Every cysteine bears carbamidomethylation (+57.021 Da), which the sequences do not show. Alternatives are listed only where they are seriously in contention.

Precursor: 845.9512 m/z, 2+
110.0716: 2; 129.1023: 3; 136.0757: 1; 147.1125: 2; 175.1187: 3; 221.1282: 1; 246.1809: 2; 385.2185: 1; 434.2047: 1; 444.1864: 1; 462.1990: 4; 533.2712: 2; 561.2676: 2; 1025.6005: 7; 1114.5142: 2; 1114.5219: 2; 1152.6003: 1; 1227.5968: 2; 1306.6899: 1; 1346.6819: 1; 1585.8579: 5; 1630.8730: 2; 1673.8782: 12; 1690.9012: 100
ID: RVEYSLQYIHGIGR
Confidence in the match: 0.90
Intensity explained: 69%; Backbone bonds with an ion: 4 of 13; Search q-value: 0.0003; Taxon: Brachypodium distachyon; Neutral mass: 1689.888 Da
Fragment assignments: 175.1187 y1 +R, 1306.6899 y11, 385.2185 b3 +RVE, 1152.6003 b9, 1346.6819 b11 +HG, 1690.9012 precursor, 110.0716 imm H, 136.0757 imm Y

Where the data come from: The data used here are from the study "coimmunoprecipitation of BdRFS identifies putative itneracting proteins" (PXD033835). The material is from Brachypodium distachyon. The sample: material: leaf; health: healthy; extract: co-immunoprecipitation eluate, in-gel trypsin digest. Digested with trypsin. The measurements were made on Q Exactive HF. The peak lists were processed by MaxQuant, which moves fragments of known charge to their 1+ m/z.